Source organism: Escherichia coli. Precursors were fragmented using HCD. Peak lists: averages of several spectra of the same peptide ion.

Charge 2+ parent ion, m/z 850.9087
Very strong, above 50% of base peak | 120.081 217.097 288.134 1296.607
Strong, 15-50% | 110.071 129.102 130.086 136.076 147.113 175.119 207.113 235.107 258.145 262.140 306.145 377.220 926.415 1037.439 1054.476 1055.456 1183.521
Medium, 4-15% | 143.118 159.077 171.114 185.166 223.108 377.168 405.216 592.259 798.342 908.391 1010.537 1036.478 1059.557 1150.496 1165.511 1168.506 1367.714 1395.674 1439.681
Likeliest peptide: FSAVLEQGAIAAGSDDK with a sodium ion in place of a proton (+21.982 Da) (unlocalised) [98%]
From protein: Putative NAD(P)H nitroreductase YdjA (ydjA, P0ACY1)
Residues: 58-74
Ion assignments: {"y1+": 147.11, "y2+": 262.14, "y3+": 377.17, "y6+": 592.26, "y12+": 1183.52, "y13+": 1296.61, "y14+": 1395.67, "b2+": 235.11, "b3+": 306.15, "b4+": 405.22, "b15+": 1439.68, "y1-H2O+": 129.10, "y1-NH3+": 130.09, "y12-H2O+": 1165.51, "b2-H2O+": 217.10, "b3-H2O+": 288.13, "a2+": 207.11, "a4+": 377.22, "int AV-CO": 143.12, "int SA": 159.08, "int AV": 171.11, "int SAV": 258.15, "F immonium": 120.08}